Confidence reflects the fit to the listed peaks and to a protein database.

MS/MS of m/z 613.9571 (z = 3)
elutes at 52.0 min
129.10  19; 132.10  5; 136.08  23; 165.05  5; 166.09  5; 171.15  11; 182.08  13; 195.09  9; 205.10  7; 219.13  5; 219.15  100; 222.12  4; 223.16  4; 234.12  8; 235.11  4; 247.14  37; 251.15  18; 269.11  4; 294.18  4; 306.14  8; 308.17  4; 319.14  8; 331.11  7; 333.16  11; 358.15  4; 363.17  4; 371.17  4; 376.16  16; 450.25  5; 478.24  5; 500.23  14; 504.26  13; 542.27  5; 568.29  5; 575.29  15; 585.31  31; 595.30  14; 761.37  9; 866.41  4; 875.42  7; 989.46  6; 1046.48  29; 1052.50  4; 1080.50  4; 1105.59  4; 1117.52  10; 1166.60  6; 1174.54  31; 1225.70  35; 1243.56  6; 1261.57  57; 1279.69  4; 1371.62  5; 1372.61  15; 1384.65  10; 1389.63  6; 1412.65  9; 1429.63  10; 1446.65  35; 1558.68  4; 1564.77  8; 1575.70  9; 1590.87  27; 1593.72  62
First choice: FVFGQSGAGNNWAKGHY
Confidence: confident
Modifications: none
Explained intensity: 63%
Bond coverage: 15 of 16
Observed mass: 1838.849 Da
Assigned peaks: [(136.08, "imm(Y)"), (182.08, "y1+"), (195.09, "internal GH"), (205.10, "internal FG"), (219.15, "a2+"), (247.14, "b2+"), (319.14, "y2+"), (333.16, "internal FGQ"), (358.15, "y3-H2O+"), (376.16, "y3+"), (504.26, "y4+"), (575.29, "y5+"), (761.37, "y6+"), (875.42, "y7+"), (989.46, "y8+"), (1046.48, "y9+"), (1117.52, "y10+"), (1174.54, "y11+"), (1243.56, "y12-H2O+"), (1261.57, "y12+"), (1371.62, "y13-H2O+"), (1372.61, "y13-NH3+"), (1389.63, "y13+"), (1429.63, "y14-NH3+"), (1446.65, "y14+"), (1575.70, "y15-H2O+"), (1593.72, "y15+")]

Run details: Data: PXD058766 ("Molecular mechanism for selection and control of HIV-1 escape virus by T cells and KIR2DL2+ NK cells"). Species in the dataset: Homo sapiens and Human immunodeficiency virus 1. Conditions of this sample: strain: CD4.221-C*12:02; material: B lymphoblastoid cells; treatment: HIV-1 NL4-3 PolV472A infection; genotype: virus Pol V472A mutant; time: 3 days post infection; extract: HLA class I peptides (W6/32 immunoprecipitation); fraction: odd fraction pool. Undigested sample; no protease applied. Instrument | Q Exactive HF.